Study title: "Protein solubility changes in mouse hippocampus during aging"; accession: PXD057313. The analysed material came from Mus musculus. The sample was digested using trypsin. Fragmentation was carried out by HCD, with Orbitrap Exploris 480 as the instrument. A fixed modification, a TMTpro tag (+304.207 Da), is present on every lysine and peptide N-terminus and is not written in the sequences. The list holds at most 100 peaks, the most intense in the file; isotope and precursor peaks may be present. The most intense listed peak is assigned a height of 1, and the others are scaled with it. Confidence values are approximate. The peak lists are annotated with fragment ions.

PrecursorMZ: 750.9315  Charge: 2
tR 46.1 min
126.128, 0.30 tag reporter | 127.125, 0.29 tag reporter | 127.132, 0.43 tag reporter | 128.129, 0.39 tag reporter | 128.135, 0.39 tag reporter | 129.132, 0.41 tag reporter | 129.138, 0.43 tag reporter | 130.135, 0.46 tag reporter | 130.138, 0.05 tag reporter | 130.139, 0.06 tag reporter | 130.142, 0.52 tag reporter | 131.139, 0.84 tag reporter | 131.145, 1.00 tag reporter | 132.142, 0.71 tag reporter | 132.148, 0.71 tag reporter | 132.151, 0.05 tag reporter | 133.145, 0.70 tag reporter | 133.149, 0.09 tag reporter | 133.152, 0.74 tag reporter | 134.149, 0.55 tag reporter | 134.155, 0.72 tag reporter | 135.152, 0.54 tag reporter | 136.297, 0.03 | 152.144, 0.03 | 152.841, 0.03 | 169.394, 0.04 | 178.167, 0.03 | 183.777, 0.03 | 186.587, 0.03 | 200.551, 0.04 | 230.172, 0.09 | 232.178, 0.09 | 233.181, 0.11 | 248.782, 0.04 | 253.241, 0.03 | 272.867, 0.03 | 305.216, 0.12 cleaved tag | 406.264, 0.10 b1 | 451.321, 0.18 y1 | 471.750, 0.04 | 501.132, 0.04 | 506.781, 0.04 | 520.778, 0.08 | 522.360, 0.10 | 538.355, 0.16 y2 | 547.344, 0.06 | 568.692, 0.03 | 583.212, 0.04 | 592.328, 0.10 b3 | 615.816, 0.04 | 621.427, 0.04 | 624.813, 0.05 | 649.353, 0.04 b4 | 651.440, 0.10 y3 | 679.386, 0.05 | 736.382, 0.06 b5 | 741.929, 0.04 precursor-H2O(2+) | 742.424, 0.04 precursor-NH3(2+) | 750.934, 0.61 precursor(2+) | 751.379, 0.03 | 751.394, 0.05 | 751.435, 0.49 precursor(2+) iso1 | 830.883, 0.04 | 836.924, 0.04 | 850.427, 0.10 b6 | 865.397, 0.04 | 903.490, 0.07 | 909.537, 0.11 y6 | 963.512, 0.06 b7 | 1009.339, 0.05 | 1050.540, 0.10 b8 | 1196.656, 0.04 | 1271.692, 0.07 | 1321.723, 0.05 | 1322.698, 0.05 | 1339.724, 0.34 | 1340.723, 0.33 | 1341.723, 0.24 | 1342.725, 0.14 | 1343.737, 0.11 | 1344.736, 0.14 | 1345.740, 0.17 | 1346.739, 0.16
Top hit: TGEGSNLSK
Certainty: firm
Also possible: none in contention
Mass error: +2.9 ppm
Backbone bonds with an ion: 7 of 8
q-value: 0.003
Source protein: Bromodomain PHD finger transcription factor (Bptf, A2A654)
Organism: Mus musculus